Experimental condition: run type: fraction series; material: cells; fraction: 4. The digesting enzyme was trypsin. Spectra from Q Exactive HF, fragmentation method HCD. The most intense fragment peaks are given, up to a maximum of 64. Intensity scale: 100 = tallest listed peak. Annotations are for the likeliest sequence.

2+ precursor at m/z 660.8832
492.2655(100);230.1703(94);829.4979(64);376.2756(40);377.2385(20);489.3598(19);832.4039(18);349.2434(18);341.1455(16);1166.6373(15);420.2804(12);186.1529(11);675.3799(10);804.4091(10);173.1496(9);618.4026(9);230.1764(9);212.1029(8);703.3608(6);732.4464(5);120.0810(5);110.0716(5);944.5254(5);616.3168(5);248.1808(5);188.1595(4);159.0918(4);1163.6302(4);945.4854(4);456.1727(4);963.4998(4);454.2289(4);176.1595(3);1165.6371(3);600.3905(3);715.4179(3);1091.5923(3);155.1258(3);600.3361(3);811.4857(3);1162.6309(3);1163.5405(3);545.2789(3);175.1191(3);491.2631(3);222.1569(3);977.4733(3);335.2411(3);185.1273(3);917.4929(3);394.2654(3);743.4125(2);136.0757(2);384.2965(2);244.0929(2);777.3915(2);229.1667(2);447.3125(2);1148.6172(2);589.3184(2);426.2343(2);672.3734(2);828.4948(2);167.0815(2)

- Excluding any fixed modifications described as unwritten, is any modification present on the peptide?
  Yes, report a TMT 6/10/11-plex tag on the N-terminus and a TMT 6/10/11-plex tag on K7.

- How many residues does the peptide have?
  Residues: 7.

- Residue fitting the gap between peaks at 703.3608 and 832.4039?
  The difference is 129.0431, which corresponds to glutamate (E), residue mass 129.0426.

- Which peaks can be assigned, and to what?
  492.27: b2
230.17: intact tag
829.50: y5
376.28: y1
377.24: b1
489.36: y2
832.40: b5
349.24: a1
341.15: int. PNE
804.41: a5
618.40: y3
212.10: int. PN
703.36: b4
732.45: y4
120.08: Imm-F
944.53: y6
945.49: b6
456.17: int. DPNE
454.23: int. PNEI
600.39: y3-H2O
715.42: y4-NH3
811.49: y5-H2O
917.49: a6
244.09: int. NE
589.32: b3

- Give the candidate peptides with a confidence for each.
  [+229.1629]-FDPNEIK[+229.1629], confident

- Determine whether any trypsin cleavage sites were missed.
  Count: 0.

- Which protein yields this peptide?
  Large ribosomal subunit protein uL11 (RPL12, P30050), residues 5 to 11.

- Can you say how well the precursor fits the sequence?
  Theory gives m/z 660.8818; the error is then +2.1 ppm.